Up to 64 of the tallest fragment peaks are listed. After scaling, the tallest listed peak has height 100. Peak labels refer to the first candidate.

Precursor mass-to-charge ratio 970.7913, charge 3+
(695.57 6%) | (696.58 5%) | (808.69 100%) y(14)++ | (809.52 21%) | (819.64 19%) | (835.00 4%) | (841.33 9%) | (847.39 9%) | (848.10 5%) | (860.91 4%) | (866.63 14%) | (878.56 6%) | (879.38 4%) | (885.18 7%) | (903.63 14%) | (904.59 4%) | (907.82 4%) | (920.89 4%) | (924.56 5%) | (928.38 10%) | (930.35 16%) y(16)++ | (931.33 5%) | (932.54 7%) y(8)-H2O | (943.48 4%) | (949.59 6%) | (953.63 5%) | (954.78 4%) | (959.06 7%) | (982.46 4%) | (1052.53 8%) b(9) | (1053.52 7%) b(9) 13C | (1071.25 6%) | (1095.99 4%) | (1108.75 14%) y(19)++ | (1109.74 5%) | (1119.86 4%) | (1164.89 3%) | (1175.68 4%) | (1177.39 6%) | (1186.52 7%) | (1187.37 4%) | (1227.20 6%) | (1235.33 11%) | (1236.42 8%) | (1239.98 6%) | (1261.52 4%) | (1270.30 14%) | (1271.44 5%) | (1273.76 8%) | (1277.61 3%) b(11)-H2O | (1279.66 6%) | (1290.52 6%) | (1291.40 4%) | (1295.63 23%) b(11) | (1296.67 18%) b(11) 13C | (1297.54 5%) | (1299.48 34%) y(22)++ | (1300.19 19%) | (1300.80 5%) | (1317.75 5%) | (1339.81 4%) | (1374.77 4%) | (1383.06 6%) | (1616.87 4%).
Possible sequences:
1. NAQPFDIEDKDPQGVQRPSPEVYMK with a sodium ion in place of a proton (+21.982 Da) (unlocalised) [toss-up, 40%]
2. anything else [toss-up, 60%]
Observed mass: 2909.352 Da

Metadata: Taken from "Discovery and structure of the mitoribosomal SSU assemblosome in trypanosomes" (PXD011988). Sample source (organism): Trypanosoma brucei brucei TREU927. Experimental condition: strain: TREU927; material: affinity-purified mitoribosomal small subunit assembly intermediate. Peptides were generated by digestion with trypsin. Data acquired on LTQ Orbitrap Elite. MS2 resolution: low (0.5 m/z tolerance).